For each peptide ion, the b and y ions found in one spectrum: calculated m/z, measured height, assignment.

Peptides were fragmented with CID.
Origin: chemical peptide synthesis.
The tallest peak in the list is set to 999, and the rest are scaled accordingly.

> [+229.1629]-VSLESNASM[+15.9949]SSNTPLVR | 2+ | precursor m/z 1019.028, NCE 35
484.324;333 [y4]
658.397;999 [b4]
859.472;333 [b6]
873.479;666 [y8]
930.509;666 [b7]
1379.658;666 [y13]

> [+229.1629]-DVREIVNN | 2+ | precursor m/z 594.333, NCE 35
247.104;98 [y2]
345.197;830 [b1]
346.172;141 [y3]
365.208;295 [b4²⁺]
422.238;436 [y7²⁺]
444.266;70 [b2]
459.256;28 [y4]
471.285;520 [b6²⁺]
528.306;999 [b7²⁺]
600.367;28 [b3]
729.409;98 [b4]
744.400;28 [y6]
842.493;70 [b5]
843.468;647 [y7]
941.562;155 [b6]
1055.605;56 [b7]

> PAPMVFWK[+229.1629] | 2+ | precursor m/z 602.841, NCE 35
376.276;170 [y1]
397.190;40 [b4]
496.259;130 [b5]
518.796;999 [y6²⁺]
554.315;60 [y7²⁺]
562.355;210 [y2]
643.327;100 [b6]
709.423;310 [y3]
808.492;90 [y4]
829.407;60 [b7]
939.532;10 [y5]
1036.585;40 [y6]

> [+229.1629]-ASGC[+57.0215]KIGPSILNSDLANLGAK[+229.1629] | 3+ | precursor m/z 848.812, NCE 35
376.276;200 [y1]
388.239;10 [b2]
401.753;10 [y6²⁺]
423.739;10 [b6²⁺]
447.313;150 [y2]
504.334;779 [y3]
600.834;50 [b10²⁺]
605.291;20 [b4]
616.346;30 [y10²⁺]
617.418;180 [y4]
657.376;90 [b11²⁺]
672.888;50 [y11²⁺]
714.398;160 [b12²⁺]
729.430;30 [y12²⁺]
731.461;350 [y5]
733.386;130 [b5]
757.914;70 [b13²⁺]
772.946;40 [y13²⁺]
802.498;210 [y6]
815.427;240 [b14²⁺]
821.472;290 [y14²⁺]
871.969;120 [b15²⁺]
903.492;70 [b7]
906.525;30 [y16²⁺]
907.488;260 [b16²⁺]
915.582;110 [y7]
964.509;280 [b17²⁺]
970.573;40 [y17²⁺]
1000.545;20 [b8]
1021.051;999 [b18²⁺]
1030.609;110 [y8]
1049.562;210 [b19²⁺]
1050.588;110 [y18²⁺]
1079.099;50 [y19²⁺]
1085.080;210 [b20²⁺]
1087.577;40 [b9]
1117.641;90 [y9]
1200.661;50 [b10]
1231.684;80 [y10]
1313.745;30 [b11]
1344.768;60 [y11]
1427.788;10 [b12]

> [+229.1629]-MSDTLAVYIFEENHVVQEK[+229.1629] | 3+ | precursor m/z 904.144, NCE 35
361.211;10 [b1]
376.276;180 [y1]
416.260;30 [y5²⁺]
448.243;10 [b2]
484.790;40 [y6²⁺]
505.318;100 [y2]
541.811;30 [y7²⁺]
563.270;130 [b3]
606.333;40 [y8²⁺]
633.377;190 [y3]
664.317;40 [b4]
670.854;20 [y9²⁺]
732.445;589 [y4]
744.388;60 [y10²⁺]
777.401;100 [b5]
800.930;40 [y11²⁺]
831.514;290 [y5]
848.439;150 [b6]
882.462;999 [y12²⁺]
931.996;30 [y13²⁺]
940.458;280 [b14²⁺]
947.507;220 [b7]
967.515;80 [y14²⁺]
968.573;130 [y6]
989.993;210 [b15²⁺]
1024.057;50 [y15²⁺]
1039.527;160 [b16²⁺]
1074.581;100 [y16²⁺]
1082.616;60 [y7]
1103.556;90 [b17²⁺]
1110.570;90 [b8]
1132.094;30 [y17²⁺]
1168.078;70 [b18²⁺]
1175.610;40 [y18²⁺]
1211.658;50 [y8]
1223.654;100 [b9]
1340.701;20 [y9]
1370.723;20 [b10]
1487.769;40 [y10]
1499.765;20 [b11]
1628.808;10 [b12]
1742.851;20 [b13]